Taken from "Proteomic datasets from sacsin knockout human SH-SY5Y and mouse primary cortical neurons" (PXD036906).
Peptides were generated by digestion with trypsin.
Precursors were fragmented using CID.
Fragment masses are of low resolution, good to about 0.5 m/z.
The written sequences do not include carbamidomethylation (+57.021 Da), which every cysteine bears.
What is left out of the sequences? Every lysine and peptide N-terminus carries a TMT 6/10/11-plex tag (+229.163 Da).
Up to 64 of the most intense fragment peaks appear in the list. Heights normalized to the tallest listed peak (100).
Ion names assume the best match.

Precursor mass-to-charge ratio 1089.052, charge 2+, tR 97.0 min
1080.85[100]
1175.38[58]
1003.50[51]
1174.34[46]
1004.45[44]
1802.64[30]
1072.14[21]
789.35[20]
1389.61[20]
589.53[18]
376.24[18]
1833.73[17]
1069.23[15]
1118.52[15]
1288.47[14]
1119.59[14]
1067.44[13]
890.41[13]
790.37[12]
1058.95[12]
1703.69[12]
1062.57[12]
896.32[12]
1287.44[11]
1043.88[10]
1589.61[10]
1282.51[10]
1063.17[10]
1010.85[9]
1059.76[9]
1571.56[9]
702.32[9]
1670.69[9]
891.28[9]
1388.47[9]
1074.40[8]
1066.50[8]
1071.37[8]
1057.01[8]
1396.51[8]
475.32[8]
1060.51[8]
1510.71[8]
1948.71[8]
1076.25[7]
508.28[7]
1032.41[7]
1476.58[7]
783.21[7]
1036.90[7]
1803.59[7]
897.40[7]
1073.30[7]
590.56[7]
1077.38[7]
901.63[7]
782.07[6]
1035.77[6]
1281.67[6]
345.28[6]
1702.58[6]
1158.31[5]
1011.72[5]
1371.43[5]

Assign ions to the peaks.
376.24,y1
475.32,y2
702.32,y4
789.35,y5
890.41,y6
1003.50,y7
1118.52,y8
1281.67,y9
345.28,b1
508.28,b2
782.07,b4
896.32,b5
1174.34,b7
1287.44,b8
1388.47,b9
1702.58,b12
1371.43,b9-17
1571.56,b11-17
1080.85,precursor-17^2
790.37,y5 13C
891.28,y6 13C
897.40,b5 13C

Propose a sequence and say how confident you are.
DYCNNYDLTSLNVK
How sure: confident, 99%

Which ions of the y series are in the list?
y1, y2, y4, y5, y6, y7, y8 and y9.

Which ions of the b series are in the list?
b1, b2, b4, b5, b7, b8, b9 and b12.